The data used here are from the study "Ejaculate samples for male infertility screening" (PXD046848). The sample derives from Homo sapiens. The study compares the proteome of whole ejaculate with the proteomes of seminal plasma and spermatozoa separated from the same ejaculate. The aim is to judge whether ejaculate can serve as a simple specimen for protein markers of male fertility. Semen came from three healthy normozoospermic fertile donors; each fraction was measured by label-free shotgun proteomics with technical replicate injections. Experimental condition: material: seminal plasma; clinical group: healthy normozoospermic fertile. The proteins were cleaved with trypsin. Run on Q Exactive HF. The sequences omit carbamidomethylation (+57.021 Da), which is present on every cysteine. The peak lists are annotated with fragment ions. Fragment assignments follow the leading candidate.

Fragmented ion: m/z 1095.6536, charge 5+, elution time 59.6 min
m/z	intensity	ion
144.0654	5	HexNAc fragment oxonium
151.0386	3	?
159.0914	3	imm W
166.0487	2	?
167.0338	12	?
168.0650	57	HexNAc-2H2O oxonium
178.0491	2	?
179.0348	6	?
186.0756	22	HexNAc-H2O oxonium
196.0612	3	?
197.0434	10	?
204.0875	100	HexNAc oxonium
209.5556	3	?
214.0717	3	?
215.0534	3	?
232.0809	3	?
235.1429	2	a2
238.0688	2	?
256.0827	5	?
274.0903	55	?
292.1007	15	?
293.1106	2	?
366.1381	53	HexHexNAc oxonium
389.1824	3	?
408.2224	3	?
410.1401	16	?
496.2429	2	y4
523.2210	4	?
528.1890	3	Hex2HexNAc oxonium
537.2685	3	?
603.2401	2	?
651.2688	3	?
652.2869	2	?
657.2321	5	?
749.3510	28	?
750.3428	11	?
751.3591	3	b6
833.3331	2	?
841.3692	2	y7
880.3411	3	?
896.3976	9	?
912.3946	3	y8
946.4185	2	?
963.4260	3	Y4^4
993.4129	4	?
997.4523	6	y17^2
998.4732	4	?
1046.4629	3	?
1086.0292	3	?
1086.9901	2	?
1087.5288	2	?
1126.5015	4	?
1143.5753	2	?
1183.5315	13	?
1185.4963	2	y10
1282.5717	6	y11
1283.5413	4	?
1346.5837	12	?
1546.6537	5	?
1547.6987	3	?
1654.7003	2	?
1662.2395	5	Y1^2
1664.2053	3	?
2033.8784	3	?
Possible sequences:
* VYDPLYCESVHNFTLPSWATEDTM[Oxidation]TK plus an N-glycan near 2353 Da; its composition is open, taking the precursor as the M+1 isotope peak [fairly confident, 90%]